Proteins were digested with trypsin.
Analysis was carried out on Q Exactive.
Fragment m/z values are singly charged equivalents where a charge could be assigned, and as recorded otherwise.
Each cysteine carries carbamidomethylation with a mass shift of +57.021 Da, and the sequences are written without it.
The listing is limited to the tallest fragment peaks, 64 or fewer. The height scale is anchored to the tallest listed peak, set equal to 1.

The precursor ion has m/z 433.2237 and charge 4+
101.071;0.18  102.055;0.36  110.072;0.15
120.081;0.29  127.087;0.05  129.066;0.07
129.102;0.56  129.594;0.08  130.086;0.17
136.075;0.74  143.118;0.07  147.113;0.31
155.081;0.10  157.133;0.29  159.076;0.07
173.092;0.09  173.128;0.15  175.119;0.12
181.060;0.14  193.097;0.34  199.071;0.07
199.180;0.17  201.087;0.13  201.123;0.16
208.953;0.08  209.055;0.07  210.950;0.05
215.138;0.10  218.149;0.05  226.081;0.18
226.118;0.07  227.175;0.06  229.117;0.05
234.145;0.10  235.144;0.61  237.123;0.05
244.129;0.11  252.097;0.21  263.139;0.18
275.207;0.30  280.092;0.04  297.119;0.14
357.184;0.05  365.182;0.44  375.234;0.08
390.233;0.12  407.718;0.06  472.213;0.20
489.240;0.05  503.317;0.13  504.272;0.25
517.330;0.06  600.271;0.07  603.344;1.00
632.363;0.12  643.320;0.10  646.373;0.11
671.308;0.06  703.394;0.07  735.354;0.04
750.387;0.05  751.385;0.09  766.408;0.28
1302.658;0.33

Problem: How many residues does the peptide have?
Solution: A total of 15 residues.

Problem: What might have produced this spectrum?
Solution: ENAIDRAEQAEIDKK (0.99)

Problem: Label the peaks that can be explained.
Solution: {"129.102": "y1-H2O", "102.055": "a1", "1302.658": "y11", "147.113": "y1", "275.207": "y2", "472.213": "int(DRAE)", "226.081": "b2-H2O", "101.071": "immonium Q", "130.086": "y1-NH3", "297.119": "b3-H2O", "503.317": "y4", "632.363": "y5", "390.233": "y3", "643.320": "y11-NH3++", "129.594": "y2-NH3++", "703.394": "y6", "407.718": "y7-NH3++", "357.184": "int(RAE)"}